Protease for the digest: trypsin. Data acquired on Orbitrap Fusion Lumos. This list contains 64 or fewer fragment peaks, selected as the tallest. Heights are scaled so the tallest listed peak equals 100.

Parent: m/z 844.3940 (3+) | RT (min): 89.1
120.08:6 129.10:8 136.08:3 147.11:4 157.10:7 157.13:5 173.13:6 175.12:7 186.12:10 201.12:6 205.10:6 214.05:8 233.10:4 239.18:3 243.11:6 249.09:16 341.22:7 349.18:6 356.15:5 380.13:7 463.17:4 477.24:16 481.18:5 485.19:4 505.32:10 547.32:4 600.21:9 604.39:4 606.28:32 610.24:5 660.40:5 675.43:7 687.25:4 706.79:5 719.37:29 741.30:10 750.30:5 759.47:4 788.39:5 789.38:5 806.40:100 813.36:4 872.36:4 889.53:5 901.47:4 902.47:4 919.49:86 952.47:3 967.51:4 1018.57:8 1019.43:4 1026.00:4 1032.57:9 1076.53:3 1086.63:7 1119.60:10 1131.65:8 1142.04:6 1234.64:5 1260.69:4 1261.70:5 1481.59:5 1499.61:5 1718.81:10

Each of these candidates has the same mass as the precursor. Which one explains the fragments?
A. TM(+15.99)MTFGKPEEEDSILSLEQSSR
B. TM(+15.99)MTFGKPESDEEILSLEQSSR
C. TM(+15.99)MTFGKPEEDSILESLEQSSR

A; TM(+15.99)MTFGKPEEEDSILSLEQSSR.

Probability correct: 0.95
Peak labels: y7 at 806.40, y8 at 919.49, y5 at 606.28, y6 at 719.37, y4 at 477.24, b2 at 249.09, int GK at 186.12, y10 at 1119.60, y15 at 1718.81, b13-H2O++ at 741.30, int PEEED at 600.21, y9 at 1032.57, b3 at 380.13, y1 at 175.12, int SI at 201.12, int MT-CO at 205.10, int SI-CO at 173.13, imm F at 120.08, y3 at 349.18, y20++ at 1142.04, b13-H2O at 1481.59, y7-H2O at 788.39, y11 at 1234.64, b12++ at 706.79, b13 at 1499.61, b4 at 481.18, b13++ at 750.30, b5-H2O at 610.24, y7-NH3 at 789.38, int PEE at 356.15, b4-H2O at 463.17, b7 at 813.36, y8-H2O isotope at 902.47, int PEEE at 485.19, y18++ at 1026.00, int MT at 233.10, y8-H2O at 901.47, int PEEEDS at 687.25, y17++ at 952.47, y19++ at 1076.53